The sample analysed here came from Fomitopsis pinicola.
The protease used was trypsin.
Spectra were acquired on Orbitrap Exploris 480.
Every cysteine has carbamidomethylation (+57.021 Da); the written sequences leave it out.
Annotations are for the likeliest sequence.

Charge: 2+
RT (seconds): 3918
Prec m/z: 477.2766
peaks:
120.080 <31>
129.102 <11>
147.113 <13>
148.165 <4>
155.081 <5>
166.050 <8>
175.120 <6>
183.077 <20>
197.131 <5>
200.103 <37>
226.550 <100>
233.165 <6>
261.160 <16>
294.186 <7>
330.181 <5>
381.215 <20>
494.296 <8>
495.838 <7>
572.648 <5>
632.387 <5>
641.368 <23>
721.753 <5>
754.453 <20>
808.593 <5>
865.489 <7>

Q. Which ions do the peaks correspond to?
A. 147.113 y1; 381.215 y3; 494.296 y4; 641.368 y5; 754.453 y6; 200.103 b2; 129.102 y1-18; 865.489 y7-17; 183.077 b2-17; 233.165 internal-IF-28; 261.160 internal-IF; 120.080 immonium F

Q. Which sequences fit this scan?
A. AQIFLSFK
P(correct): 0.99

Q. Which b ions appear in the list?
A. b2.

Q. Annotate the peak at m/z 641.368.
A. That's y5 at m/z 641.368, in other words the last 5 residues (FLSFK), charge 1+.

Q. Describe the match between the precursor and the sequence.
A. We calculate m/z 477.2764, so the error is +0.5 ppm.